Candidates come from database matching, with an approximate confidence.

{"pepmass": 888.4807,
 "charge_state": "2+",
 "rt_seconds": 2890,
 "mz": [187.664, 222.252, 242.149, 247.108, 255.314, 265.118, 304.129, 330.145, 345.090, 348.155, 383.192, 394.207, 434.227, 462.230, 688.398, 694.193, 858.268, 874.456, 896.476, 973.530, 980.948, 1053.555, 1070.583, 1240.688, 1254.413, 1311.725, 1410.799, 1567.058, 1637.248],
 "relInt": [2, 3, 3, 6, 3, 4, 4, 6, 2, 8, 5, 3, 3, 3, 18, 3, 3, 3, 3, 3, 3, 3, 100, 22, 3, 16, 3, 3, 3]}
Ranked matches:
#1 YTTVAGIPVADLISAER	confident, 99%
Precursor mass error: +0.2 ppm; Backbone bonds with an ion: 9 of 16; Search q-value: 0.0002; Species: Chlorobaculum tepidum; Measured neutral mass: 1774.947 Da; Residues the ladder does not order: Y1-T2, G6-I7, P8-V9, S14-R17
Ion assignments: 1070.583 y10, 1240.688 y12, 688.398 y6, 1311.725 y13, 348.155 b3-H2O, 247.108 b2-H2O, 383.192 PVAD internal, 265.118 b2, 1053.555 y10-NH3, 242.149 AGI internal, 874.456 y8, 462.230 y4, 973.530 b10, 1410.799 y14

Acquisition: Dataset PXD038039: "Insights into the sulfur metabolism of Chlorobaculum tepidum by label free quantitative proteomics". The biological material was derived from Chlorobaculum tepidum TLS. The sample: material: extracellular sulfur globules; time: 20 hours post incubation. Cleavage enzyme: trypsin. Peptide fragmentation: HCD.